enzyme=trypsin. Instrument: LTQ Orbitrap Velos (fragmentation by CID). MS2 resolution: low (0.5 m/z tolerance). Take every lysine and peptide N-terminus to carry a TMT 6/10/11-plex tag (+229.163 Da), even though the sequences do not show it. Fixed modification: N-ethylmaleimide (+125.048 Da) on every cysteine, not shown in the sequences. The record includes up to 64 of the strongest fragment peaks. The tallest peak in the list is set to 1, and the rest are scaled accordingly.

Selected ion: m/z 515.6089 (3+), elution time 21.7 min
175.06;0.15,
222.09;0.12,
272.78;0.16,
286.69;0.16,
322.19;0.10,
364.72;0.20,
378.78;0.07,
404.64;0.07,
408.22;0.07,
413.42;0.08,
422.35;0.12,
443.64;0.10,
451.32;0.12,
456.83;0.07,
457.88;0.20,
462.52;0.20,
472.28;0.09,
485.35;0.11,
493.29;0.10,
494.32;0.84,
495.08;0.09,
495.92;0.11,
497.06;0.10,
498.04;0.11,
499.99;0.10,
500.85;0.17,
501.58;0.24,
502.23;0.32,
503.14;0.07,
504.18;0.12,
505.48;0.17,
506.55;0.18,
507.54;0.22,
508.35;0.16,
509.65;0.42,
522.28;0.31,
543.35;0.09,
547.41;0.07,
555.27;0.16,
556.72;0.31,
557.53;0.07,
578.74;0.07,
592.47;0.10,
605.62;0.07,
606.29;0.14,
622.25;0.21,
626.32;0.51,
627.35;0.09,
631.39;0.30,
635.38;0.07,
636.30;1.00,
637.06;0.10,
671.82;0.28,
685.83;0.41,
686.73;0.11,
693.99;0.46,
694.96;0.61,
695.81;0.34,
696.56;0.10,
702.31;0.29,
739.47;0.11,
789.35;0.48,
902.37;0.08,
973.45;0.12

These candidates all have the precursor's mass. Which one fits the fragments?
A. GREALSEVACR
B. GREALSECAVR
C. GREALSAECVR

Option: C; peptide: GREALSAECVR. b and y ions matched in the spectrum: 13 for A, 14 for B and 18 for C.

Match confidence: high
Peak annotations: y1 = 175.06 | y3 = 502.23 | y4 = 631.39 | y5 = 702.31 | y6 = 789.35 | y7 = 902.37 | y8 = 973.45 | b2++ = 222.09 | b3++ = 286.69 | b4++ = 322.19 | b5++ = 378.78 | b6++ = 422.35 | b7++ = 457.88 | b8++ = 522.28 | b9++ = 636.30 | b10++ = 685.83 | b3-NH3 = 555.27 | b4-NH3 = 626.32 | b6-H2O++ = 413.42 | precursor-H2O+++ = 509.65 | y3 isotope = 503.14 | b4-NH3 isotope = 627.35